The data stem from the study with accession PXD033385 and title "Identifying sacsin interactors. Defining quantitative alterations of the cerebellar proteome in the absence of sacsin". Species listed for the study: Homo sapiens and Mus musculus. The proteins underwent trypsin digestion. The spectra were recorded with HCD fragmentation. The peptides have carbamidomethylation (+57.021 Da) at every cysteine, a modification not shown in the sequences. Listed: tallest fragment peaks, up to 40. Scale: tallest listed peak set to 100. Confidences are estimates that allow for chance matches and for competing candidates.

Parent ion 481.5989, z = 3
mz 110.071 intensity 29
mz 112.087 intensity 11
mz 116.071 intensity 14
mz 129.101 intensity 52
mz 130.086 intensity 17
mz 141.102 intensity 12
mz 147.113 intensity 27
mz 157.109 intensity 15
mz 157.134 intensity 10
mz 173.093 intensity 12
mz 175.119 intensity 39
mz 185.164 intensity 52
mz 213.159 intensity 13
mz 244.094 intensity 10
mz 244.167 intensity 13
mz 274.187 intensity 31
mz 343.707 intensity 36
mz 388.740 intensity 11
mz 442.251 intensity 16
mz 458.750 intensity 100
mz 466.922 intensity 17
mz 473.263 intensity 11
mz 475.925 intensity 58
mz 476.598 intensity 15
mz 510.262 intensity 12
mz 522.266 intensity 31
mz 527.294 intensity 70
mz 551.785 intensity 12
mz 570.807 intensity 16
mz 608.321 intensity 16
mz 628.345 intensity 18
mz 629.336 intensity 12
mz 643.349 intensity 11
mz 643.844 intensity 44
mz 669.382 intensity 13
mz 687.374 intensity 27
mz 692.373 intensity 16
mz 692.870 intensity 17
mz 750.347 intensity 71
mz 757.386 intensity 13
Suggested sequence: RALADTENLRQR, probability 0.99
PTMs: none
Chemical formula: C58H103N23O20
Calculated mass: 1441.7750 Da
Bonds covered: 8 of 11
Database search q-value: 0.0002
Ion assignments: 175.119 y1+, 343.707 y5++, 458.750 y7++, 551.785 y9++, 608.321 y10++, 643.844 y11++, 527.294 b5+, 628.345 b6+, 757.386 b7+, 570.807 b10++, 157.109 y1-H2O+, 442.251 y3-NH3+, 669.382 y5-NH3+, 510.262 b5-NH3+, 475.925 precursor-NH3+++, 244.094 EN internal, 112.087 imm R-NH3